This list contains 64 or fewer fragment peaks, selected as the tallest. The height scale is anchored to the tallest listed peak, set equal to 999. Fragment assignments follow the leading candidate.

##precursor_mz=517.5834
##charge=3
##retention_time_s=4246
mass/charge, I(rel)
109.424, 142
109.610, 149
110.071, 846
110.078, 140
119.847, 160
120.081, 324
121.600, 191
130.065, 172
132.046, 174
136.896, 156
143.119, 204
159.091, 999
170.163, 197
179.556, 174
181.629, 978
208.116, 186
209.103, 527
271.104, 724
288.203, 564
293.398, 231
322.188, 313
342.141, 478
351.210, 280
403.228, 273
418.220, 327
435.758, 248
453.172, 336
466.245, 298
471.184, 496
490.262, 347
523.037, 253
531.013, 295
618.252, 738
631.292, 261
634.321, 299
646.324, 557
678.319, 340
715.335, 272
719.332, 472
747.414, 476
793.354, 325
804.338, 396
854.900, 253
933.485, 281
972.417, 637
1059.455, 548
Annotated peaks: 110.071 (immonium H), 120.081 (immonium F), 143.119 (a2+), 159.091 (immonium W), 209.103 (internal-AH), 271.104 (y2+), 322.188 (internal-IAH), 342.141 (y3+), 453.172 (y4-H2O+), 471.184 (y4+), 618.252 (y5+), 631.292 (internal-PAWFE), 719.332 (y13++), 747.414 (b8+), 804.338 (y6+), 972.417 (y8+), 1059.455 (y9+)
Sequence: IGIAHSPAWFEAHD, probability 0.99
Mods: none | Formula: C72H99N19O20 | Measured neutral mass: 1549.728 Da | Peptide ends: one end was not made by the enzyme | Order taken from the database: G2-H5, P7-A8, H13-D14

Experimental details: Biological source: Arabidopsis thaliana. The proteins had been digested by trypsin. Instrument: Orbitrap Fusion, HCD.